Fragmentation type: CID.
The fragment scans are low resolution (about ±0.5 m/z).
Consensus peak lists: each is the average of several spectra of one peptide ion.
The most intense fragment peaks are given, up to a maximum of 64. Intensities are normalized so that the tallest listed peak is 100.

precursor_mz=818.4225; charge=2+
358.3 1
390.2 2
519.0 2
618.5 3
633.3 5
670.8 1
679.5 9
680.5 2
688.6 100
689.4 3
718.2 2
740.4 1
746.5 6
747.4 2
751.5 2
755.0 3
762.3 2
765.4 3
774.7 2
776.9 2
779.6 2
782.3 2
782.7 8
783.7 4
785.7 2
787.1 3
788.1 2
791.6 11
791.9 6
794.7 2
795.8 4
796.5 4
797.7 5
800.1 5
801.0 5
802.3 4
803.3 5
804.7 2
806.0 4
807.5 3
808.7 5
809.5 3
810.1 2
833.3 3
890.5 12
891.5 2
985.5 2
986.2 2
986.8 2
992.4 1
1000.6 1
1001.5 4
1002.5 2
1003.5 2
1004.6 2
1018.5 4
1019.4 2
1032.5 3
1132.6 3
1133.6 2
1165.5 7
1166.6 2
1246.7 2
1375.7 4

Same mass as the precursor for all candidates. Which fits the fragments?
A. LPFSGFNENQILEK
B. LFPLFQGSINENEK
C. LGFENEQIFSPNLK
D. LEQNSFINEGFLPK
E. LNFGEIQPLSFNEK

The answer is B, LFPLFQGSINENEK. The b and y ions that match come to 2 for A, 16 for B, 2 for C, 4 for D and 4 for E.

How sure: 99%
Peak labels: y5 at 633.3 | y7 at 833.3 | y9 at 1018.5 | y10 at 1165.5 | y12 at 1375.7 | y12++ at 688.6 | b5 at 618.5 | b7 at 803.3 | b9 at 1003.5 | b11 at 1246.7 | y9-NH3 at 1001.5 | y12-H2O++ at 679.5 | b9-H2O at 985.5 | y8 or b8 at 890.5 | y9-NH3 iso1 at 1002.5 | b9 iso1 at 1004.6 | y9 iso1 at 1019.4 | y10 iso1 at 1166.6